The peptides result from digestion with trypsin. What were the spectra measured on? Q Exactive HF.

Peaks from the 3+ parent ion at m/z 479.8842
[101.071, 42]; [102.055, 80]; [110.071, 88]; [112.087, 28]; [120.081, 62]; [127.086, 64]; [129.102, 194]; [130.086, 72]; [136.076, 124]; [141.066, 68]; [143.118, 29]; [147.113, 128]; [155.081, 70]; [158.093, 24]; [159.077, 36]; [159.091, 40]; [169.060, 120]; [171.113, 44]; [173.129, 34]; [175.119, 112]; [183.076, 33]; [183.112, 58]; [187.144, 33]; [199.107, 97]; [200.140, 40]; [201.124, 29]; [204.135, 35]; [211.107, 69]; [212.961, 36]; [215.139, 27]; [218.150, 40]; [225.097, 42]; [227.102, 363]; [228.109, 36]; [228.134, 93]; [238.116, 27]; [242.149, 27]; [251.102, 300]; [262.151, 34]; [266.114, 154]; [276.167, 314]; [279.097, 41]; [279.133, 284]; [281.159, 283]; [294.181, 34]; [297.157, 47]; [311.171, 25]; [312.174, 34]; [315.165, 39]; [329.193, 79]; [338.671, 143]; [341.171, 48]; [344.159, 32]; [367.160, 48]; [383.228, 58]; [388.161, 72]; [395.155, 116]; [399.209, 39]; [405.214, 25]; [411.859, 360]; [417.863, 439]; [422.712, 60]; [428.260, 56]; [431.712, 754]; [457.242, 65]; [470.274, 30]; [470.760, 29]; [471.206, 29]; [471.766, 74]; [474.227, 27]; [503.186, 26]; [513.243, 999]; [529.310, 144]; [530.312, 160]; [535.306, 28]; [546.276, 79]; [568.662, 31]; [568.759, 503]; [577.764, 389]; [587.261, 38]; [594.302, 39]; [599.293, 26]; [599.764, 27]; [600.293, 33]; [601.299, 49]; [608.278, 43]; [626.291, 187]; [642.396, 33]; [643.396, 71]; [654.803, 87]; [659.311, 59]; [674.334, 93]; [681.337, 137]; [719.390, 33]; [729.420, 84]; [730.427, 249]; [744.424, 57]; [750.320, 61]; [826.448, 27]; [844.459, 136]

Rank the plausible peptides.
1. EGPEYWDRETR | 99%

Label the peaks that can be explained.
175.119: y1, 276.167: y2, 281.159: y4²⁺, 338.671: y5²⁺, 431.712: y6²⁺, 513.243: y7²⁺, 577.764: y8²⁺, 626.291: y9²⁺, 417.863: y9³⁺, 654.803: y10²⁺, 158.093: y1-NH3, 659.311: y5-NH3, 568.759: y8-H2O²⁺, 169.060: b2-H2O, 266.114: b3-H2O, 395.155: b4-H2O, 102.055: a1, 159.077: a2, 127.086: int. GP-CO, 155.081: int. GP, 199.107: int. PE-CO, 227.102: int. PE, 587.261: int. WDRE, 112.087: immonium R-NH3, 136.076: immonium Y, 159.091: immonium W
Likely co-fragmented peptide: LNSLTVGPR, charge 2, m/z 478.78; its peaks: 228.134: b2, 315.165: b3, 329.193: y3, 428.260: y4, 529.310: y5, 642.396: y6, 729.420: y7